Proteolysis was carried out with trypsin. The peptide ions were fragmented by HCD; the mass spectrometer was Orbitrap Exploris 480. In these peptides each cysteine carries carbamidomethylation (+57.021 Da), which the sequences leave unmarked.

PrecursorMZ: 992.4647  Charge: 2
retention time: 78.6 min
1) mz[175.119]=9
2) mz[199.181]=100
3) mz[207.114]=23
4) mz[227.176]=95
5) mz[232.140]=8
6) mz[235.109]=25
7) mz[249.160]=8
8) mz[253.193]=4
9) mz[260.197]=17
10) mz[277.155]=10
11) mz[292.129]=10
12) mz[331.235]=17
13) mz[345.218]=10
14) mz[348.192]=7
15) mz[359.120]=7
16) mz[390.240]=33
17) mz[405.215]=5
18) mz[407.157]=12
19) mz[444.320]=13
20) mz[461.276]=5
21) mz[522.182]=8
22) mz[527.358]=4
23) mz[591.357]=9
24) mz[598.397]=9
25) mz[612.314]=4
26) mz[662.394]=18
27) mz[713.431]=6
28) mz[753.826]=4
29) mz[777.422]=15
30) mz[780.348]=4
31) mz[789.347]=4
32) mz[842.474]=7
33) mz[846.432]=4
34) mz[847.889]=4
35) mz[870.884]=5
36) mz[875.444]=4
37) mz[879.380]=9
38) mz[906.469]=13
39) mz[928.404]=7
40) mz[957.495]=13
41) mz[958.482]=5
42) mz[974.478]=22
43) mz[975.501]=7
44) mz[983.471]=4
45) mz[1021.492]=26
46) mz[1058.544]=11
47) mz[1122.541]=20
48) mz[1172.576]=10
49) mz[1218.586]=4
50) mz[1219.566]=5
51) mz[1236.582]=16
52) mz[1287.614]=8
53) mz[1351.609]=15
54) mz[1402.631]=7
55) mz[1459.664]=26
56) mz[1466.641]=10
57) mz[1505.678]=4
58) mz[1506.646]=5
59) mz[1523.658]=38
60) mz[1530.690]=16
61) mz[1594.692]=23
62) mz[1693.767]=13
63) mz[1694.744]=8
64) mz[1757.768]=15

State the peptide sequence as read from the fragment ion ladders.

The precursor at m/z 992.4647 with charge 2+ has a neutral mass of 1982.915 Da.

Stepping through the y ions from the C-terminus, beginning from water plus a proton (19.018):
y2 260.197: +241.179 = a gap that may be K + L/I (this step gives no order)
y3 331.235: +71.038 = A
y4 444.320: +113.085 = L/I
y5 591.357: +147.037 = M(+15.99)
y6 662.394: +71.037 = A
y7 777.422: +115.028 = D
y8 906.469: +129.047 = E
y9 1021.492: +115.023 = D
y10 1122.541: +101.049 = T
y11 1236.582: +114.041 = N
y12 1351.609: +115.027 = D
y13 1466.641: +115.032 = D
y14 1523.658: +57.017 = G
y15 1594.692: +71.034 = A
y16 1757.768: +163.076 = Y
Last y -> MH+ (whole peptide): 226.15 = a mass that would fit L/I + L/I

Reading from the N-terminal end, the b series starts at a proton (1.007):
b2 227.176: +226.169 = a mass that would fit L/I + L/I
b3 390.240: +163.064 = Y
b4 461.276: +71.036 = A

These singly charged ions give only part of the sequence: {226.169}YAGDDNTDEDAM[+15.9949]LA{241.179}. L stands for leucine or isoleucine, which have the same mass.

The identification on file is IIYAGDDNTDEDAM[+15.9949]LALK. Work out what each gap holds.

II accounts for the 226.169 gap (calc. 226.168).
LK accounts for the 241.179 gap (calc. 241.179).
The peptide's calculated mass is 1982.914 Da.

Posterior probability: 99%
Peak identities:
199.18 a2
207.11 internal YA-CO
227.18 b2
235.11 internal YA
249.16 internal IY-CO
260.20 y2
277.16 internal IY
292.13 internal YAG
331.24 y3
348.19 internal IYA
359.12 internal AGDD
390.24 b3
405.22 internal IYAG
407.16 internal YAGD
444.32 y4
461.28 b4
527.36 y5-CH4SO
591.36 y5
598.40 y6-CH4SO
662.39 y6
753.83 y14-NH3++
777.42 y7
789.35 y15-NH3++
879.38 y16++
906.47 y8
957.50 y9-CH4SO
983.47 p-H2O++
1021.49 y9
1058.54 y10-CH4SO
1122.54 y10
1172.58 y11-CH4SO
1218.59 y11-H2O
1219.57 y11-NH3
1236.58 y11
1287.61 y12-CH4SO
1351.61 y12
1402.63 y13-CH4SO
1459.66 y14-CH4SO
1466.64 y13
1506.65 y14-NH3
1523.66 y14
1530.69 y15-CH4SO
1594.69 y15
1693.77 y16-CH4SO
1757.77 y16